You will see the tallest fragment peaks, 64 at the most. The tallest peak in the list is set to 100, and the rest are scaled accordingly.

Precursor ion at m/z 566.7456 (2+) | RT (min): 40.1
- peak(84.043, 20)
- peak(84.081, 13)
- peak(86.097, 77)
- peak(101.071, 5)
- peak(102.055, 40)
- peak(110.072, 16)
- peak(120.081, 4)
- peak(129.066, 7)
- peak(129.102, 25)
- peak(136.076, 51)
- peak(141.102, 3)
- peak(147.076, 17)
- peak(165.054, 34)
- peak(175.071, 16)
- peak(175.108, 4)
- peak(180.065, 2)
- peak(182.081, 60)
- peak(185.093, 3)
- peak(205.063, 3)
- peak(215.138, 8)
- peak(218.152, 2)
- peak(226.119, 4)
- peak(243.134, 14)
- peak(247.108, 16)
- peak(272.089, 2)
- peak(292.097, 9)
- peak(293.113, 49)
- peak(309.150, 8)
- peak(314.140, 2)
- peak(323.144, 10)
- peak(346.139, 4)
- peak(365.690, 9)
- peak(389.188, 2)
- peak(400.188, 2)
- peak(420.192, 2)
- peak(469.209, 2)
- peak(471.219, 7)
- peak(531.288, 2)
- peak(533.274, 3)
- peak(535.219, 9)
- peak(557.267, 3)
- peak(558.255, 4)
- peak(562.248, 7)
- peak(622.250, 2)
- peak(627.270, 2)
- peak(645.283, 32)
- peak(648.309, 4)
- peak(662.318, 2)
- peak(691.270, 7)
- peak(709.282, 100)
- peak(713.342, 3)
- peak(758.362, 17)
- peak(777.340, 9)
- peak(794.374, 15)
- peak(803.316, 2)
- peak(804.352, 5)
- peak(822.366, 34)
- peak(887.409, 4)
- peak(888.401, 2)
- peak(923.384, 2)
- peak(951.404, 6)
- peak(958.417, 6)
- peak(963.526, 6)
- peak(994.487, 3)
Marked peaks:
- 182.081: y1 +Y
- 958.417: y8
- 175.071: b2 +SS
- 562.248: b6
- 709.282: b7 +M[+15.9949]
- 822.366: b8 +I
- 951.404: b9 +E
- 293.113: y2-18
- 272.089: b3-18
- 645.283: b7-64
- 691.270: b7-18
- 346.139: b7-18(2+)
- 804.352: b8-18
- 887.409: b9-64
- 147.076: a2
- 794.374: a8
- 205.063: internal GM[+15.9949]
- 215.138: internal IE-28
- 243.134: internal IE
- 292.097: internal SGM[+15.9949]
- 420.192: internal KSGM[+15.9949]
- 84.081: immonium K-17
- 86.097: immonium L/I
- 102.055: immonium E
- 136.076: immonium Y
ID: SSDKSGM[+15.9949]IEY
Match probability: 0.99
Modified residues: oxidation on M7; Formula: C46H73N11O20S; Monoisotopic mass: 1131.4754 Da; Bonds covered: 5 of 9; From protein: Peptidylprolyl isomerase domain and WD repeat-containing protein 1 (PPWD1, Q96BP3); Order not shown by the fragments: D3-G6

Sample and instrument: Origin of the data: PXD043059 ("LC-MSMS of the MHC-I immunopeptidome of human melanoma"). The analysed material came from Homo sapiens. Protease treatment was omitted before the peptides were measured. The peptides were measured on orbitrap.